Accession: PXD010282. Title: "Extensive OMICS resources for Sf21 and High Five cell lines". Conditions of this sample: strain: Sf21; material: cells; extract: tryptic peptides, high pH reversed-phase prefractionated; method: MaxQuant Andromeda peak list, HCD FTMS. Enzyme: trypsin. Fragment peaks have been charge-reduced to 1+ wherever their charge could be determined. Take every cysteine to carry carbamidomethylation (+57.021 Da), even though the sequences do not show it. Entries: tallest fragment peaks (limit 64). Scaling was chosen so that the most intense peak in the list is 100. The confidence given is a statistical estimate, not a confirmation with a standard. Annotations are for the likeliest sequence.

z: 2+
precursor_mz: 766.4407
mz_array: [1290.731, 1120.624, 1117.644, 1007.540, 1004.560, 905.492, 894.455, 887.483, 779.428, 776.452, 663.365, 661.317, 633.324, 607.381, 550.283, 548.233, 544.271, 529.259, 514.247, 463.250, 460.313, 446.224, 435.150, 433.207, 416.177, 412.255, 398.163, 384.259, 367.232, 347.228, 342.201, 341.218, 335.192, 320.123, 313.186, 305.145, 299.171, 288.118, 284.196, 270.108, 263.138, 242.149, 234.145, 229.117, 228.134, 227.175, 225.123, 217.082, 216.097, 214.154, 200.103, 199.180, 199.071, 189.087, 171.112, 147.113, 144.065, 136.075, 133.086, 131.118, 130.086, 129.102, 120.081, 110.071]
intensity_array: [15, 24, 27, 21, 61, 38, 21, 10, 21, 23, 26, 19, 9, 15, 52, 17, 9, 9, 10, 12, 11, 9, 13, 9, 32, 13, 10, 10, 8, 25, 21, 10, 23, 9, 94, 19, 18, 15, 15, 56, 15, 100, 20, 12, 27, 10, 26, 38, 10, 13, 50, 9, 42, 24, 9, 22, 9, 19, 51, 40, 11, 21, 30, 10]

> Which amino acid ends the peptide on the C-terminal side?
Residue: lysine (K).

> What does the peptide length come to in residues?
14 residues long.

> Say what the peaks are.
immonium F 120.081, y1-H2O 129.102, y1-NH3 130.086, y1 147.113, a2 214.154, b2-NH3 225.123, y2 234.145, b2 242.149, internal AVL 284.196, internal QAV 299.171, b3 313.186, internal GDF 320.123, internal LLD 342.201, y3 347.228, a4 384.259, b4 412.255, internal GDFI 433.207, internal DGDF 435.150, y4 460.313, y5 607.381, y7 779.428, y8 894.455, y9 1007.540, y10 1120.624, y12 1290.731

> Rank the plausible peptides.
IQAVLLDGDFILSK, very strong

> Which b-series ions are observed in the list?
b2, b3 and b4.